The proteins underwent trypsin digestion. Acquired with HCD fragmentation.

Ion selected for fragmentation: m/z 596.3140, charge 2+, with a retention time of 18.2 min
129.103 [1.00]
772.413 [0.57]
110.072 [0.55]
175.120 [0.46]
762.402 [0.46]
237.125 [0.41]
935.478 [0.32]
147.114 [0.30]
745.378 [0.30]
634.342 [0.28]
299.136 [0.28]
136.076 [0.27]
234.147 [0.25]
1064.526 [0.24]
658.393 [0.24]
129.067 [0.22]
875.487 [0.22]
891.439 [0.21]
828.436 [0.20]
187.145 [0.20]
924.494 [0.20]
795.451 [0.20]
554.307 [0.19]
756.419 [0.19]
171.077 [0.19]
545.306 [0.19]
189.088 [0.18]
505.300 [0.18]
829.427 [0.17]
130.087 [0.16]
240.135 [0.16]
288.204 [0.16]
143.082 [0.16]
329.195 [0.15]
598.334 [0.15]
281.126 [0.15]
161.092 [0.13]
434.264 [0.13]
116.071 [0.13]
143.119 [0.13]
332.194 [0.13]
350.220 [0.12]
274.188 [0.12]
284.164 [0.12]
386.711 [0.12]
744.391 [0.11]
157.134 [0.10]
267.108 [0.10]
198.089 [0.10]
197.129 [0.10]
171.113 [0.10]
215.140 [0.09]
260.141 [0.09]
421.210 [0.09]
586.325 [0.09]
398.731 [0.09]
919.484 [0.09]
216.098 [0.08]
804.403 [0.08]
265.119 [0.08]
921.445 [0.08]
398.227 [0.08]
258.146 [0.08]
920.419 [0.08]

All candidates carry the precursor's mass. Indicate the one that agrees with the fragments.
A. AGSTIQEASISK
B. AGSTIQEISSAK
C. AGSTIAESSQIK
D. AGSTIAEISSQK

Answer A: AGSTIQEASISK. The b and y ion matches total 9 for A, 7 for B, 5 for C and 5 for D.

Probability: 99%
Annotation:
* 147.114 = y1
* 234.147 = y2
* 434.264 = y4
* 505.300 = y5
* 634.342 = y6
* 762.402 = y7
* 875.487 = y8
* 129.067 = b2
* 216.098 = b3
* 129.103 = y1-18
* 130.087 = y1-17
* 744.391 = y7-18
* 745.378 = y7-17
* 198.089 = b3-18
* 299.136 = b4-18
Probably co-isolated: TYEHIQELR, charge 2, m/z 594.80; its peaks: y1 175.120, b2 265.119, y2 288.204, y4 545.306, y5 658.393, y6 795.451, y7 924.494